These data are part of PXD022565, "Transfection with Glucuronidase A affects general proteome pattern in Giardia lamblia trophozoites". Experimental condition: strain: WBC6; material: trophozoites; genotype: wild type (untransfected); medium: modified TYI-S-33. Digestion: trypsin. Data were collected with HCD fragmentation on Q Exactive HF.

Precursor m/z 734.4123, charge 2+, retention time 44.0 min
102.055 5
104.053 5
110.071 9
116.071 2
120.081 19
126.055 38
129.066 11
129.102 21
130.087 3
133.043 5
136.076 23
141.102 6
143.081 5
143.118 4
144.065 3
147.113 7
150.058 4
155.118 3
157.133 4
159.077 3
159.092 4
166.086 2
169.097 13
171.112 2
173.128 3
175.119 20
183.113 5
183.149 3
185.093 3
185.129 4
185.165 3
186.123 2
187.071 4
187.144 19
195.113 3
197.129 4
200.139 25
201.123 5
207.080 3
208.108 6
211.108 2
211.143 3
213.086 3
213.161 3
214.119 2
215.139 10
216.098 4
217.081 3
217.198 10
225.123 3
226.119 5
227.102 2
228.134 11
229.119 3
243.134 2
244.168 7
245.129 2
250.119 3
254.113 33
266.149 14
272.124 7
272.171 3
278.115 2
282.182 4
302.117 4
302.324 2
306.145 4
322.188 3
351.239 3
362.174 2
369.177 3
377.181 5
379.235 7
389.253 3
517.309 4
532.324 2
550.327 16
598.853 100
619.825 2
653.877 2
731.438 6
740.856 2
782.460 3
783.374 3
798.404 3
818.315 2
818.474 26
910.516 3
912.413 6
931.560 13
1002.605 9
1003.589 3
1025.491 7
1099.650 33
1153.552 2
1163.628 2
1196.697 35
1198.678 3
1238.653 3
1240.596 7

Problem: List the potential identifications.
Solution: [+42.0106]-TQPPALSTLQTIR - 99%

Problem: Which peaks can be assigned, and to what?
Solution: 116.07 a1+, 144.07 b1+, 175.12 y1+, 254.11 b2-H2O+, 266.15 internal PPA, 272.12 b2+, 282.18 internal PAL, 369.18 b3+, 379.24 internal PPAL, 389.25 y3+, 517.31 y4+, 550.33 y10++, 598.85 y11++, 653.88 y12-H2O++, 731.44 y6+, 818.47 y7+, 931.56 y8+, 1099.65 y10+, 1196.70 y11+

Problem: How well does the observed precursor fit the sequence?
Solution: With a calculated m/z of 734.4119, the error comes to +0.5 ppm.

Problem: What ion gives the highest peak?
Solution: m/z 598.853 is due to y11++, that is, the last 11 residues (PPALSTLQTIR), charge 2+.

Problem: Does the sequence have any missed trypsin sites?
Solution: No missed sites.